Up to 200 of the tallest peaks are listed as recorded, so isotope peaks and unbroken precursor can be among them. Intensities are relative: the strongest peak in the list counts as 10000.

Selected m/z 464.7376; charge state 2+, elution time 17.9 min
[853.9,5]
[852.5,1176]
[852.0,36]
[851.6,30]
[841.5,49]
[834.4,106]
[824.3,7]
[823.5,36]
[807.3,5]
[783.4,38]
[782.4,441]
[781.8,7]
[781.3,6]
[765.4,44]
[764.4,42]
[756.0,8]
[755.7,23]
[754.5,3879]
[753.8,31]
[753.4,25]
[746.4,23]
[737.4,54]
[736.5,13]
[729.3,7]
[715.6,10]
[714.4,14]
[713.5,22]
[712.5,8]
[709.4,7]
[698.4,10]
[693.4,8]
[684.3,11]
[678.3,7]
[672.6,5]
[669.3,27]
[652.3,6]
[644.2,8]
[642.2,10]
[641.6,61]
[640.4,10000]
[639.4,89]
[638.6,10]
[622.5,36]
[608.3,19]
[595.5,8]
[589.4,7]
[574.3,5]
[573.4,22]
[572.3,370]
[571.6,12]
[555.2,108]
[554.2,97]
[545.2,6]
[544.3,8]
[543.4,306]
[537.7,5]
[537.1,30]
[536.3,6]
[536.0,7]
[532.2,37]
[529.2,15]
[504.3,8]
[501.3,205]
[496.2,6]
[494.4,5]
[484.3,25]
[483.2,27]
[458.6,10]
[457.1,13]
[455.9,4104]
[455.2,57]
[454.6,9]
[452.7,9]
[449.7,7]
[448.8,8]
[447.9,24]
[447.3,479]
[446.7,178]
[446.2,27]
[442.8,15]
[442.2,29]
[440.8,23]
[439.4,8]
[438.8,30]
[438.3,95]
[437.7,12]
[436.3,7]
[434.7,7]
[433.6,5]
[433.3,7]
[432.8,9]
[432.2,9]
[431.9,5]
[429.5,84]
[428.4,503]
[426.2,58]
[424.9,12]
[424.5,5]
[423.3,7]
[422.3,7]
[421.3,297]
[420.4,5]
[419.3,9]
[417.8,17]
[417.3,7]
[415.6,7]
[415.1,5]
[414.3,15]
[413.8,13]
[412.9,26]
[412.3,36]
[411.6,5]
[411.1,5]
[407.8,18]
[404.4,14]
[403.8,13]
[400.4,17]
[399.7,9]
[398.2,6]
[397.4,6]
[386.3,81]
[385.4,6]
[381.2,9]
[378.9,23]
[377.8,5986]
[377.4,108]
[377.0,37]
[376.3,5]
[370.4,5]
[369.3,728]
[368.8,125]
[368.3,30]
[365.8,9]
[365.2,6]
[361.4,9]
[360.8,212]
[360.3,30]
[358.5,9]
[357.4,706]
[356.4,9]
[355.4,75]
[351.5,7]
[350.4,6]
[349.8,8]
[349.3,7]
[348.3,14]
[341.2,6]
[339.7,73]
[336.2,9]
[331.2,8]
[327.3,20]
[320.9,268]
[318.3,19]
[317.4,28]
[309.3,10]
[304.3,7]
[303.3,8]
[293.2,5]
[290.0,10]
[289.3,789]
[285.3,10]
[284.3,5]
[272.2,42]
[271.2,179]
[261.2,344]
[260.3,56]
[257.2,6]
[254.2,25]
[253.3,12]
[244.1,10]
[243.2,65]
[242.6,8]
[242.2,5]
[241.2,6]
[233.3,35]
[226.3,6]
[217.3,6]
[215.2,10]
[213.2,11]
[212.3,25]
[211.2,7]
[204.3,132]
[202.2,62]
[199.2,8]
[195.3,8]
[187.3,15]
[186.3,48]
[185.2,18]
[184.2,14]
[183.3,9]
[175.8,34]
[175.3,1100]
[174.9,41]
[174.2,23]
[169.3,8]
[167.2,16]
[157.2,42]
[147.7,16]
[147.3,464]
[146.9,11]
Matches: {"SSNPDAPIK": "near certain"}
Formula: C39H65N11O15
Theoretical neutral mass: 927.4662 Da
Explained intensity: 81%
Bonds covered: 7 of 8
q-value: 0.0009
Termini: one end was not made by the enzyme
Labelled peaks:
* 640.4 = y6
* 377.8 = y7²⁺
* 455.9 = precursor-H2O²⁺
* 754.5 = y7
* 175.3 = b2
* 289.3 = b3
* 357.4 = y3
* 428.4 = y4
* 782.4 = b8
* 572.3 = b6
* 261.2 = a3
* 543.4 = y5
* 421.3 = y8²⁺
* 320.9 = y6²⁺
* 501.3 = b5
* 429.5 = y4+i
* 641.6 = y6+i
* 783.4 = b8+i
* 755.7 = y7+i
* 573.4 = b6+i
* 358.5 = y3+i
* 544.3 = y5+i

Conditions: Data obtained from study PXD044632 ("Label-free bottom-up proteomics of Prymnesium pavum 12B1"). The sample was sourced from Prymnesium parvum. Conditions of this sample: strain: 12B1; material: lyophilized cell pellet; extract: tryptic peptides (urea/SDS lysate). The protease here was trypsin. The fragmentation method was CID, and the measurements were made on Orbitrap Fusion. The fragment scans are low resolution (about ±0.5 m/z).